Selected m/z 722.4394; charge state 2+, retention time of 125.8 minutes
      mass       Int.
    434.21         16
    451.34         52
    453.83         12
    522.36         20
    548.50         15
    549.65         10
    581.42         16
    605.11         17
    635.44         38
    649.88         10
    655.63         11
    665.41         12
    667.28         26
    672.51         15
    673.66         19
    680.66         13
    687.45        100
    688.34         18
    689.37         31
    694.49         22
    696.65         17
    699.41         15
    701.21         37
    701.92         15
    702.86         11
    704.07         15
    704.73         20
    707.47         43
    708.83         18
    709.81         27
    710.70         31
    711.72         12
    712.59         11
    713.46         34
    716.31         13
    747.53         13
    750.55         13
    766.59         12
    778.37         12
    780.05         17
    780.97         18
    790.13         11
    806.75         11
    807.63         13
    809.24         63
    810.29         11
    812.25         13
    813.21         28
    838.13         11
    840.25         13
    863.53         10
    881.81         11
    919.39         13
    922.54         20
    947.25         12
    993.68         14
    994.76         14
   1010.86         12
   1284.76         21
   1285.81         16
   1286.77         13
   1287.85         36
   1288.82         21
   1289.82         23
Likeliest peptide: (tmtpro)-EFIDLAK(tmtpro)
Posterior probability: 0.99
Molecular formula: C55[13C]14H112N10[15N]4O18
Cleavages seen: 6 of 6
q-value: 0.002
Measured neutral mass: 1442.864 Da
Order taken from the database: none
Fragment assignments: 434.21 b1; 451.34 y1; 522.36 y2; 581.42 b2; 635.44 y3; 694.49 b3; 713.46 parent-H2O++; 750.55 y4; 863.53 y5; 922.54 b5; 993.68 b6 or y6-NH3

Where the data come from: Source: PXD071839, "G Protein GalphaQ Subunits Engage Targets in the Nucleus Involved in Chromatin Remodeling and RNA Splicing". In terms of species, the sample is from Homo sapiens. The sample: strain: HEK293A; material: cells; extract: streptavidin pulldown of biotinylated proteins; multiplexed conditions: Galphaq(Q209L)-TurboID, Galphaq(wild type)-TurboID, TurboID-CaaX control. Cleaved with trypsin. Mass spectrometer Orbitrap Fusion, fragmentation CID. Fragment tolerance: 0.5 m/z.